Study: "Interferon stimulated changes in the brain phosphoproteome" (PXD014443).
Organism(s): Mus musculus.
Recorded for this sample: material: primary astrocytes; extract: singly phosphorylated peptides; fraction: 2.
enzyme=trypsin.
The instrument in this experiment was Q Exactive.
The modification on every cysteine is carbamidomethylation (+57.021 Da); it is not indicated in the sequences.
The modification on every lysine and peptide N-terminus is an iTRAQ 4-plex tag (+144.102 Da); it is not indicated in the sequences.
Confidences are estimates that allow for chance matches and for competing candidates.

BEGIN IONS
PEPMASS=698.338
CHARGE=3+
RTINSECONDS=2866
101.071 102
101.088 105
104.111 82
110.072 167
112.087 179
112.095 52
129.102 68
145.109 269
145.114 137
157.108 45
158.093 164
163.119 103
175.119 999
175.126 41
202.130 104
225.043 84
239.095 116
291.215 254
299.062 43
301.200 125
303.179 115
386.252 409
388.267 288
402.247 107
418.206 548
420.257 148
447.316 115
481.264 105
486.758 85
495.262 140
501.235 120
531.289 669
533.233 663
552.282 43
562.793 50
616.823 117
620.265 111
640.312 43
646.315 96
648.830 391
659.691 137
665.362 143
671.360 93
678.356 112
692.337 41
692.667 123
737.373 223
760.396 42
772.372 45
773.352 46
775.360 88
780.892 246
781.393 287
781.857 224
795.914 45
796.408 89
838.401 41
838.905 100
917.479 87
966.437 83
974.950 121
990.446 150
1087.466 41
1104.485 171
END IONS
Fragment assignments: y1 +R 175.119, y4 +LQD 531.289, y5 +D 646.315, y6 +E 775.360, y8 +SQ 990.446, y9 +N 1104.485, y11^2 +PK 737.373, y12^2 +S 780.892, b1 +G 202.130, b2 +T 303.179, b3 +D 418.206, b4 +D 533.233, b5 +S 620.265, b7^2 +PK 495.262, b8^2 +N 552.282, b12^2 781.857, b13^2 +L 838.401, y1-H2O 157.108, y1-NH3 158.093, y9-NH3 1087.466, y12-NH3^2 772.372, b12-NH3^2 773.352, p-H2O^3 692.337, p-NH3^3 692.667, immonium Q 101.071, immonium R-NH3 112.087, cleaved tag 145.109, y12^2 isotope 781.393
Rank 1: GTDDSPKNSQEDLQDR
Assignment confidence: 99%
Other candidates: none found
PTMs: only the fixed ones
Molecular formula: C78[13C]6H137N25[15N]2O35
Monoisotopic mass: 2091.9912 Da
Cleavages seen: 12 of 15
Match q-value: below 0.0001
Measured neutral mass: 2091.992 Da
Order taken from the database: P6-K7, S9-Q10, Q14-D15